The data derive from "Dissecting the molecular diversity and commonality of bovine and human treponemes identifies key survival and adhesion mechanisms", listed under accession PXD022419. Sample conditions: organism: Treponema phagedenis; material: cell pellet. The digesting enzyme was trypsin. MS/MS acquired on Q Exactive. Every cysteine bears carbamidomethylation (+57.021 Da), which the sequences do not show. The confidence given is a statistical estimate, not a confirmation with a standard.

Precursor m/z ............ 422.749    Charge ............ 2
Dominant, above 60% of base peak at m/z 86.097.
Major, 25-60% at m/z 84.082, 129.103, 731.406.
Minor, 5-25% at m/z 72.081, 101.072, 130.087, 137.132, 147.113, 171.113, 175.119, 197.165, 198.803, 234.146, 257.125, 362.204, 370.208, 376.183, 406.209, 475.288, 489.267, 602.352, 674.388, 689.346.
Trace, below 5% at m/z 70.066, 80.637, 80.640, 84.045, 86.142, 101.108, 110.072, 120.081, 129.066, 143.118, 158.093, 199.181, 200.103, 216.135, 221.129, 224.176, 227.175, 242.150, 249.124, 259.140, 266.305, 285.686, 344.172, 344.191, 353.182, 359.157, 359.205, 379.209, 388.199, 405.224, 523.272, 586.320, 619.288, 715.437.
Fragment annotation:
- 147.113: y1
- 234.146: y2
- 362.204: y3
- 475.288: y4
- 674.388: y6
- 731.406: y7
- 171.113: b2
- 242.150: b3
- 370.208: b4
- 129.103: y1-H2O
- 130.087: y1-NH3
- 216.135: y2-H2O
- 344.191: y3-H2O
- 586.320: y5-NH3
- 353.182: b4-NH3
- 143.118: a2
- 129.066: internal GA
- 200.103: internal AQ
- 257.125: internal GAQ
- 84.045: Imm-Q-NH3
- 84.082: Imm-K-NH3
- 86.097: Imm-L/I
- 101.072: Imm-Q
- 101.108: Imm-K
Proposed peptide: IGAQIQSK
Certainty: very strong
Elemental formula: C36H65N11O12 | Theoretical neutral mass: 843.4814 Da | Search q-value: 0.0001 | Source protein: Nitroreductase (FUT82_13830, A0A0B7GQ26) | Position in protein: 91-98
Probably co-isolated: KILINDK (2+, m/z 422.27): y3 376.183, y4 489.267, y5 602.352, y6 715.437